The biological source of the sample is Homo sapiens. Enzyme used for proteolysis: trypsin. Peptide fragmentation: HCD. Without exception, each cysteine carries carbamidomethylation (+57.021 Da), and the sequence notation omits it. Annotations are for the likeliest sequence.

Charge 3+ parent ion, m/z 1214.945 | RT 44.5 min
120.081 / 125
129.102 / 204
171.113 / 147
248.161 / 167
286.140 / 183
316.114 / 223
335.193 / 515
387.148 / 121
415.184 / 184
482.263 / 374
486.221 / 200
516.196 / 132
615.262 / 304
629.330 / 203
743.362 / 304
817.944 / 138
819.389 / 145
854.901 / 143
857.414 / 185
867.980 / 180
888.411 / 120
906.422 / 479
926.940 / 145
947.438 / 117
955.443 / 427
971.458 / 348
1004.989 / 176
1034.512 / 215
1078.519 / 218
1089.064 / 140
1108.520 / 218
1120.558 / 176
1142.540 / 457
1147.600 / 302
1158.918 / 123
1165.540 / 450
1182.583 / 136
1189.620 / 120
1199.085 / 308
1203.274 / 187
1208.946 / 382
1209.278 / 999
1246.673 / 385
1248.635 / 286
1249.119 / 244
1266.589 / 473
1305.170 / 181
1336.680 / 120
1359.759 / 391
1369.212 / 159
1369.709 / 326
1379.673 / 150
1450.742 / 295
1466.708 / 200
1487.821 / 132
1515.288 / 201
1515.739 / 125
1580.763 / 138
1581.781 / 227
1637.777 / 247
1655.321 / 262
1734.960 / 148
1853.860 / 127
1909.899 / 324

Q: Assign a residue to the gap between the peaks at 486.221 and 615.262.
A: Spacing 129.041 -> glutamate (E), residue mass 129.043.

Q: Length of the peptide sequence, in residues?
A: Residue count: 35.

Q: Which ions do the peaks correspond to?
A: parent-NH3+++ 1209.28, y3 335.19, b8 906.42, y11 1266.59, y23++ 1142.54, y10 1165.54, y19++ 955.44, b12 1359.76, b11 1246.67, parent-H2O+++ 1208.95, y4 482.26, y8 971.46, y27++ isotope 1369.71, y19 1909.90, y24++ 1199.09, b6 615.26, b7 743.36, b10 1147.60, b29++ 1450.74, y25++ 1248.64, y15 1637.78, int ADE 316.11, y21++ 1078.52, y9 1108.52, b9 1034.51, y1-H2O 129.10, y5 629.33, b5 486.22, y13 1466.71, y7 857.41, b4 415.18, b3 286.14, y26++ 1305.17, y20++ 1004.99, y2 248.16, y27++ 1369.21, y12 1379.67, b2 171.11, y15++ 819.39, y18++ 926.94, y16++ 854.90, b22++ 1089.06, y14 1580.76, b15++ 817.94, b14 1487.82, F immonium 120.08, b8-H2O 888.41, b27++ 1336.68

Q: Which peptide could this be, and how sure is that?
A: VADEAEKYKLVLGAFVGGSAGNSLTGHNNNFFSTK (firm, 99%)

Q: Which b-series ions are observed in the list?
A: b2, b3, b4, b5, b6, b7, b8, b9, b10, b11, b12, b14, b15, b22, b27 and b29.

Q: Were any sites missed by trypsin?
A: missed=2; after K7 and K9.

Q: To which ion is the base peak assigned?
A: Ion: parent-NH3+++. m/z: 1209.278. Corresponds to the whole peptide after loss of ammonia.